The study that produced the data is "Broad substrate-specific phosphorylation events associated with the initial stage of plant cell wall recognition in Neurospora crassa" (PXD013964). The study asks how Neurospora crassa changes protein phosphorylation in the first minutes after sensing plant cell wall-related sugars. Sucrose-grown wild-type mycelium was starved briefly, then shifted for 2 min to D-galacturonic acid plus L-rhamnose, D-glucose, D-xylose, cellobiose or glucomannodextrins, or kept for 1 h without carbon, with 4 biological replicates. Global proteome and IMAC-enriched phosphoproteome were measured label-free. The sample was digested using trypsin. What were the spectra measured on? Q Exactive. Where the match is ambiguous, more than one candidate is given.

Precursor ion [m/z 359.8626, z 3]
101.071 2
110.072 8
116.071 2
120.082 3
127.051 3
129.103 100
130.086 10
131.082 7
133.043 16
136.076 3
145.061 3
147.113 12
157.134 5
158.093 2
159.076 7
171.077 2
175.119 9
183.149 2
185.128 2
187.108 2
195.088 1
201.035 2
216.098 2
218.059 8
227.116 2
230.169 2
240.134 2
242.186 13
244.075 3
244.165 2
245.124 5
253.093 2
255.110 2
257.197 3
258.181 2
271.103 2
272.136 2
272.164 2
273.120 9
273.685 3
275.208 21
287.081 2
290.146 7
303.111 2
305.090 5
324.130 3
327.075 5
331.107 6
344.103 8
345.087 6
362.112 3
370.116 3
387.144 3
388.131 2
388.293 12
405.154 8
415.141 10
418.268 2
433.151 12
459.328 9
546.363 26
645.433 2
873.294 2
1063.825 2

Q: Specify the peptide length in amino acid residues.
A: Residue count: 11.

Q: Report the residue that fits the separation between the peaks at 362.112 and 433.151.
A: The observed gap, 71.039, agrees with the residue mass of alanine (A), 71.037.

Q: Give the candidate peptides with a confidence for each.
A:
1) C(+57.02)GSGAVSALKK (prob. 0.99)

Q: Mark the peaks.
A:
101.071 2 none
110.072 8 none
116.071 2 none
120.082 3 none
127.051 3 none
129.103 100 y_1-H2O
130.086 10 y_1-NH3
131.082 7 none
133.043 16 a_1
136.076 3 none
145.061 3 none
147.113 12 y_1
157.134 5 none
158.093 2 none
159.076 7 none
171.077 2 none
175.119 9 none
183.149 2 none
185.128 2 none
187.108 2 none
195.088 1 none
201.035 2 none
216.098 2 internal-SGA
218.059 8 b_2
227.116 2 none
230.169 2 y_4²⁺
240.134 2 none
242.186 13 none
244.075 3 none
244.165 2 none
245.124 5 none
253.093 2 none
255.110 2 none
257.197 3 y_2-H2O
258.181 2 y_2-NH3
271.103 2 none
272.136 2 none
272.164 2 none
273.120 9 internal-GSGA
273.685 3 y_5²⁺
275.208 21 y_2
287.081 2 b_3-H2O
290.146 7 none
303.111 2 none
305.090 5 b_3
324.130 3 none
327.075 5 none
331.107 6 none
344.103 8 b_4-H2O
345.087 6 none
362.112 3 b_4
370.116 3 none
387.144 3 none
388.131 2 none
388.293 12 y_3
405.154 8 a_5
415.141 10 b_5-H2O
418.268 2 none
433.151 12 b_5
459.328 9 y_4
546.363 26 y_5
645.433 2 y_6
873.294 2 none
1063.825 2 none

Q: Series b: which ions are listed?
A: b2, b3, b4 and b5.